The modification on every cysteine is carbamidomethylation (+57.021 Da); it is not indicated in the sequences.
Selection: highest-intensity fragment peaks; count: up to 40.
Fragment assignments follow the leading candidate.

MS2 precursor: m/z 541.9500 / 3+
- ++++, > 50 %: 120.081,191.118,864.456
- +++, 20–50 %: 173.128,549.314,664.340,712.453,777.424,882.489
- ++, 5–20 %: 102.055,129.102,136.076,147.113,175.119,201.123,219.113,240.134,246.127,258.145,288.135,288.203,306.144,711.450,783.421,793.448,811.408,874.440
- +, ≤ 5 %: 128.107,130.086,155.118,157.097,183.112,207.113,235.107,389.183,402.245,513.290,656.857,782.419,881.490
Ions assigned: none
ID: no confident match

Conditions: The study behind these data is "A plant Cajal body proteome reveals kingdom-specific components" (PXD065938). The origin of the sample is Nicotiana benthamiana. Sample conditions: material: leaf nuclear fractions and isolated Cajal bodies; extract: fluorescence-activated sorted nuclei and particles, crosslink reversed; method: label-free, Orbitrap Exploris 480, top20 HCD; pooled peak list. The digest was prepared with trypsin. Fragment peaks have been charge-reduced to 1+ wherever their charge could be determined.